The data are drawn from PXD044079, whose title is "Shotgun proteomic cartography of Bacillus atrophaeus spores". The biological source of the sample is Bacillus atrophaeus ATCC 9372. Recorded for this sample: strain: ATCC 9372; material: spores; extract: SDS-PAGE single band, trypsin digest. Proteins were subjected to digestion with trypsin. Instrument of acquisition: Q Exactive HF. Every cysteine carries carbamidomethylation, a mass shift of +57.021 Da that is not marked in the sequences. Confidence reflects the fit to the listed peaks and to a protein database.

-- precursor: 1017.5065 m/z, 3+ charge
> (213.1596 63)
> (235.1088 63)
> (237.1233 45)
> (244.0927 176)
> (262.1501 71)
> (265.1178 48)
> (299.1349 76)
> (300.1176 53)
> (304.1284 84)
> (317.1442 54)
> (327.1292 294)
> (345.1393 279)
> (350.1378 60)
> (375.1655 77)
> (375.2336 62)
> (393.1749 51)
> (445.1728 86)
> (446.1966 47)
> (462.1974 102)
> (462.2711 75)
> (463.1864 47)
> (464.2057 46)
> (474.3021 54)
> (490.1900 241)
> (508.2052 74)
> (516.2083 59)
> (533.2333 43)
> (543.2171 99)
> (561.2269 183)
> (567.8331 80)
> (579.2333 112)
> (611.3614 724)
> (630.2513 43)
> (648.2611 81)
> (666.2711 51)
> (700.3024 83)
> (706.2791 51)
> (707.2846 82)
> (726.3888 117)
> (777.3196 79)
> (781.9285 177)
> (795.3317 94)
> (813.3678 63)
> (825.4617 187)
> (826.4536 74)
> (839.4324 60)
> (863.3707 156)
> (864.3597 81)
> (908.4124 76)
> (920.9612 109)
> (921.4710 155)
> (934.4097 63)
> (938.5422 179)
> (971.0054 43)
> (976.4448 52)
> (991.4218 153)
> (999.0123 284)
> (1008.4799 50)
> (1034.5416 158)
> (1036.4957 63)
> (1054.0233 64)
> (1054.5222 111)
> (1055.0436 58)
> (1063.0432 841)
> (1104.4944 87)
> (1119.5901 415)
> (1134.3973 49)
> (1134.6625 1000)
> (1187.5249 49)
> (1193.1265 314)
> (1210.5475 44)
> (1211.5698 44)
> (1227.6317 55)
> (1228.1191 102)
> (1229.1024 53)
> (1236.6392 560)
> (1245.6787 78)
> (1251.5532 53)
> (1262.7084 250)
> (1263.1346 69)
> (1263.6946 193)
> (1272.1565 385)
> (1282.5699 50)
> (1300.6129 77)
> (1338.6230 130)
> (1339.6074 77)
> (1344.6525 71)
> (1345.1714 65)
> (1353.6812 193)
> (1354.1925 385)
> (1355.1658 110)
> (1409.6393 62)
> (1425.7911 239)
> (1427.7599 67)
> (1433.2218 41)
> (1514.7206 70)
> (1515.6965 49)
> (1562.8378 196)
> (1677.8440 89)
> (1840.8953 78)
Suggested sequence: DAGTYASFLGAGVYDHYQPVIVDHVISR (99%)
Modifications: none | Formula: C139H204N36O42 | Error: +1.4 ppm | Intensity explained: 75% | Species: Bacillus atrophaeus
Matched peaks: 213.16 = internal VI; 235.11 = internal YA; 237.12 = internal TY-CO; 244.09 = b3; 262.15 = y2; 265.12 = internal TY; 317.14 = a4; 327.13 = b4-H2O; 345.14 = b4; 375.23 = y3; 393.17 = internal AGTY; 474.30 = y4; 490.19 = b5-H2O; 508.21 = b5; 561.23 = b6-H2O; 567.83 = y10²⁺; 579.23 = b6; 611.36 = y5; 648.26 = b7-H2O; 666.27 = b7; 726.39 = y6; 781.93 = y13²⁺; 795.33 = b8-H2O; 813.37 = b16²⁺; 825.46 = y7; 839.43 = y14²⁺; 908.41 = b9-H2O; 920.96 = y15²⁺; 921.47 = y15²⁺ isotope; 938.54 = y8; 999.01 = y17²⁺; 1034.54 = y18²⁺; 1054.02 = y19-H2O²⁺; 1054.52 = y19-NH3²⁺; 1063.04 = y19²⁺; 1119.59 = y20²⁺; 1134.66 = y10; 1193.13 = y21²⁺; 1211.57 = b23-H2O²⁺; 1227.63 = y22-H2O²⁺; 1228.12 = y22-NH3²⁺; 1236.64 = y22²⁺; 1245.68 = y11-NH3; 1262.71 = y11; 1263.13 = y23-H2O²⁺; 1272.16 = y23²⁺; 1338.62 = b25²⁺; 1345.17 = y24-NH3²⁺; 1353.68 = y24²⁺; 1354.19 = y24²⁺ isotope; 1425.79 = y12; 1562.84 = y13; 1677.84 = y14